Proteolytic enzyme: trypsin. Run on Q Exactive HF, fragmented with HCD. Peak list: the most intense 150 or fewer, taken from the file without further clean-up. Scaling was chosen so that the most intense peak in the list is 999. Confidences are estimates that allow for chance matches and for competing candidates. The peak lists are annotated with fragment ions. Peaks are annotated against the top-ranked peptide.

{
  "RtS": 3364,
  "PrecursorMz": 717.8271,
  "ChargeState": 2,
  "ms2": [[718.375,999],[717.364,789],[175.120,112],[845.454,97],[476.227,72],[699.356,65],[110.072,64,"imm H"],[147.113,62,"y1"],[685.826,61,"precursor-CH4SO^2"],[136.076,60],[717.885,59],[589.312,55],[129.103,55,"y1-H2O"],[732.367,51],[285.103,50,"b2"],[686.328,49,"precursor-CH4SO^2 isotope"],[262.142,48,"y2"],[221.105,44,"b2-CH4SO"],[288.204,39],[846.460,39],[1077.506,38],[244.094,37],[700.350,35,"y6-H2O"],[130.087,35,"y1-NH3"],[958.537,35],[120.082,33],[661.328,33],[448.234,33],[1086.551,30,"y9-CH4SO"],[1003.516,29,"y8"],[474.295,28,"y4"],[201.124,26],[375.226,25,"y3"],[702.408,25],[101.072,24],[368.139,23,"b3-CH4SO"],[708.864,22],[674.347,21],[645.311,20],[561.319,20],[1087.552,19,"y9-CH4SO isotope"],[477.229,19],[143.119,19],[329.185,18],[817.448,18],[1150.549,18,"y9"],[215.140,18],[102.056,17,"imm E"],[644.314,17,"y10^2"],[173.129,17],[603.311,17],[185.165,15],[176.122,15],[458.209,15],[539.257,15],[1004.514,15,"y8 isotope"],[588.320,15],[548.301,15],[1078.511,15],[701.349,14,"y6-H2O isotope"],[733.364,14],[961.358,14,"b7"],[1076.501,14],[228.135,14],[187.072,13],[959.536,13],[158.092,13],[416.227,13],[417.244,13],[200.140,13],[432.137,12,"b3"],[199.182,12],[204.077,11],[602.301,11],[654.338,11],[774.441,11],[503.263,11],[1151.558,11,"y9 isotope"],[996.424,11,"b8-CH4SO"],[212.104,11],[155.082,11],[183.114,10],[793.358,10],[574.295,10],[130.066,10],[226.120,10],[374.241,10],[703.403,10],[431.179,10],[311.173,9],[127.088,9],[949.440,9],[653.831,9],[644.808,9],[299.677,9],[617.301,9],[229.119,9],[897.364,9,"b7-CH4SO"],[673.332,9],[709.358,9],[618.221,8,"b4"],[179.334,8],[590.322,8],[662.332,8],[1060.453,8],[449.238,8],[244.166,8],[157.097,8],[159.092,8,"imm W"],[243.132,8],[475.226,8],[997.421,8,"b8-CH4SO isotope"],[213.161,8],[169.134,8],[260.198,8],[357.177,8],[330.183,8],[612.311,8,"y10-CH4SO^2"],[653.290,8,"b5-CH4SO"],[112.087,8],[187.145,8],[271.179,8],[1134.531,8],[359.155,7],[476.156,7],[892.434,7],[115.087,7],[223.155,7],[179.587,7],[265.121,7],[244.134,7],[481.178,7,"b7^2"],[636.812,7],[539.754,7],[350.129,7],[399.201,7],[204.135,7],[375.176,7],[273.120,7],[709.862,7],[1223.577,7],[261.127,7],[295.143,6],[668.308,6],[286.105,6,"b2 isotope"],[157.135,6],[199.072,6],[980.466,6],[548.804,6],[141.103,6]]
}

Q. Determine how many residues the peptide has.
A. 11 residues long.

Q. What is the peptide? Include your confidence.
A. M(ox)HM(ox)WVEDVLDK (confidence 99%)

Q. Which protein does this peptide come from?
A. Prenylcysteine oxidase 1 (PCYOX1, Q9UHG3), residues 152 to 162.